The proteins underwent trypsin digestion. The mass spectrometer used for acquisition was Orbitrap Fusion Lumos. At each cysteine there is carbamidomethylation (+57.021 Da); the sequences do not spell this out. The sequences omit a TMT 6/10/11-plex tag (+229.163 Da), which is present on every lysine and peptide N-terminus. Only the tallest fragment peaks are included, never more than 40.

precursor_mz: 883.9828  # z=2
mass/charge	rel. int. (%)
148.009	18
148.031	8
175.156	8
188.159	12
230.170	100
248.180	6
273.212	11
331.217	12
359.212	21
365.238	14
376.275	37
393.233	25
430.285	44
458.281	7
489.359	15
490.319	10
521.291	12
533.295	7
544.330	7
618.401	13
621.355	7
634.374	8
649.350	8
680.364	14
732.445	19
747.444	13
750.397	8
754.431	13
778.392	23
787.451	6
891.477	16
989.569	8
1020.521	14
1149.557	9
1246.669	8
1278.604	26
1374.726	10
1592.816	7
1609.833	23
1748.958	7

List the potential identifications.
YQQELEEEIK [0.99]

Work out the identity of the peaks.
  230.170 cleaved tag
  376.275 y1
  1278.604 b8
  393.233 b1
  778.392 b4
  891.477 b5
  489.359 y2
  365.238 a1
  1020.521 b6
  618.401 y3
  747.444 y4
  521.291 b2
  1374.726 y9
  1149.557 b7
  1246.669 y8
  750.397 a4
  649.350 b3
  989.569 y6
  621.355 a3

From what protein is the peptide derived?
Atlastin-3 (Atl3, Q91YH5), residues 413 to 422.